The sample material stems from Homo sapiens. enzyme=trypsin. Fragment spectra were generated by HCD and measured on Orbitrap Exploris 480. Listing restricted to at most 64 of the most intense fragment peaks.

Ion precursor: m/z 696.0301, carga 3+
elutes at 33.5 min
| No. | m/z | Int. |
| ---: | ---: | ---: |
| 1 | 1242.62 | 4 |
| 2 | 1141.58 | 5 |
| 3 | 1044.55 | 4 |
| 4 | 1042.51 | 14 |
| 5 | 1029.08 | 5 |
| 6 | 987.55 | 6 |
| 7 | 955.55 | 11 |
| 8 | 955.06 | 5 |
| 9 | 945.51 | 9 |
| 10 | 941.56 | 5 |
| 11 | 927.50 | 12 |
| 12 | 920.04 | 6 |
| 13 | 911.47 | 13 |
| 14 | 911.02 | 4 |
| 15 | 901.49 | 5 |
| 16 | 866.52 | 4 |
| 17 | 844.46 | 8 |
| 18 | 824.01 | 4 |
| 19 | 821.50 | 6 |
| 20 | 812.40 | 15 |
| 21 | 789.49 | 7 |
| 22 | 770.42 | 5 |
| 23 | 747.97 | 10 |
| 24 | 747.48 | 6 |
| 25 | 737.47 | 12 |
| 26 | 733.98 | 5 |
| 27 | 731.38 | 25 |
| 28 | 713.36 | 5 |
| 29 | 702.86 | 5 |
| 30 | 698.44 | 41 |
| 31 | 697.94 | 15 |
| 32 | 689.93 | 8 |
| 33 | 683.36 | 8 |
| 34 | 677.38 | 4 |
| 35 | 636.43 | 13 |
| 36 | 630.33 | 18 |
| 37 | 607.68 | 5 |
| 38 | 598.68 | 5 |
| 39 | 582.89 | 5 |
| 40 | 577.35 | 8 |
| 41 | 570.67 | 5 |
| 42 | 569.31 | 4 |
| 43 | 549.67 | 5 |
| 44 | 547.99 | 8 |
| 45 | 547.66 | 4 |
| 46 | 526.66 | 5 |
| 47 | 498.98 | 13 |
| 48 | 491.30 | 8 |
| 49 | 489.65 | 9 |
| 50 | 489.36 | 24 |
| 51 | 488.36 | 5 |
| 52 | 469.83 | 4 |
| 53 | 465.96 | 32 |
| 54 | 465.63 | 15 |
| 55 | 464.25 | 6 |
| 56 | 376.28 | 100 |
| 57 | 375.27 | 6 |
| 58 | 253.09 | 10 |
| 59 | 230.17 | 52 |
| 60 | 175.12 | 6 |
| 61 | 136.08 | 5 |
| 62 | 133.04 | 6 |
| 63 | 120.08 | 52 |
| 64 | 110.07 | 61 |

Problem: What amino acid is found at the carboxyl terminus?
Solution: Arginine, symbol R.

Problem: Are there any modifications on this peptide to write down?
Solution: Yes. On the peptide: a TMT 6/10/11-plex tag on the N-terminus.

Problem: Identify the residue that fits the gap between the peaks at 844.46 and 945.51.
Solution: Observed difference: 101.05. Matching residue: threonine (T). Residue mass: 101.05.

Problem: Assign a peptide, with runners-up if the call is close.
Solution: [+229.1629]-PSTDTITVMVENSHGLR
Conf.: near certain, 99%
Lower-ranked matches: none found

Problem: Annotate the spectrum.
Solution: 110.07 -> H immonium, 230.17 -> tag ion, 731.38 -> b_5, 630.33 -> b_4, 812.40 -> y_7, 1042.51 -> y_9, 911.47 -> y_8, 927.50 -> b_7-H2O, 945.51 -> b_7, 683.36 -> y_6, 844.46 -> b_6, 175.12 -> y_1, 1141.58 -> y_10, 713.36 -> b_5-H2O, 569.31 -> y_5, 1242.62 -> y_11

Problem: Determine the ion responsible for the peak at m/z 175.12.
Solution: The peak at m/z 175.12 is y_1: the last residue (R), charge 1+.

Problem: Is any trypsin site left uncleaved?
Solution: None were missed.

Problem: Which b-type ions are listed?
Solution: b4, b5, b6 and b7.

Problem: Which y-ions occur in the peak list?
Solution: y1, y5, y6, y7, y8, y9, y10 and y11.